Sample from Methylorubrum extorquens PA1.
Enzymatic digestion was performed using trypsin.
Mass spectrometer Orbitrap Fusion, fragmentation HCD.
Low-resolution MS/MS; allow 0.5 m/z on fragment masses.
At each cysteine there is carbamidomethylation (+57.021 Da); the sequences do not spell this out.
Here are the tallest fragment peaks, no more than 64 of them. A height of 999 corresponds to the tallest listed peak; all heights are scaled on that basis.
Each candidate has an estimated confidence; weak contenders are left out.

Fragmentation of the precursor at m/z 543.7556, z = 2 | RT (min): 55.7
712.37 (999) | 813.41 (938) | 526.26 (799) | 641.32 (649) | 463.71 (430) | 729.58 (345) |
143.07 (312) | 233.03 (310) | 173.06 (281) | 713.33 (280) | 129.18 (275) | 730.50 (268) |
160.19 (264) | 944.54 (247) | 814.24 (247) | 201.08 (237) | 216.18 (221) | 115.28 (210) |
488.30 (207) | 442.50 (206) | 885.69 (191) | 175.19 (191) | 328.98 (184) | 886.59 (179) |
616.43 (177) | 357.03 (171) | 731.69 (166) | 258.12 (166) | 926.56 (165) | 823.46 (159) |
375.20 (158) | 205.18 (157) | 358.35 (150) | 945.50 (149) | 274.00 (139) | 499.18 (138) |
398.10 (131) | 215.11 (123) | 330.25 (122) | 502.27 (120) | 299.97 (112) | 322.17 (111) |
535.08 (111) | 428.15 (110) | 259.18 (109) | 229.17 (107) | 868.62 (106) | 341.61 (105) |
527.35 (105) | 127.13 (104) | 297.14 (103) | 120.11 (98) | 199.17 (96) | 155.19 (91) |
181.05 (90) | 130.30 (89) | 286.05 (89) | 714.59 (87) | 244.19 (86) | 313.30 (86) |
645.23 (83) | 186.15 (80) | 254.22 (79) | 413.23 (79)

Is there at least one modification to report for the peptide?
No modification to report.

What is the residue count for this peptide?
Number of residues: 10.

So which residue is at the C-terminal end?
Arginine, R.

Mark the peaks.
175.19 is y1, 322.17 is y2, 526.26 is y4, 641.32 is y5, 712.37 is y6, 813.41 is y7, 944.54 is y8, 143.07 is b2, 274.00 is b3, 375.20 is b4, 463.71 is y8-H2O^2, 428.15 is b5-H2O, 120.11 is imm(F), 527.35 is y4 M+1, 713.33 is y6 M+1, 814.24 is y7 M+1, 945.50 is y8 M+1

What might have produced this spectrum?
AAMTADGFFR
How sure: 99%

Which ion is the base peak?
mz=712.37; ion=y6; description=the last 6 residues (ADGFFR), charge 1+

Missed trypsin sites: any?
Zero.

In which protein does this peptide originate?
Long-chain-fatty-acid--CoA ligase (BK022_19075, A0A1S1P2B6), residues 447 to 456 (other genes whose proteins hold it: 2).

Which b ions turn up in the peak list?
b2, b3 and b4.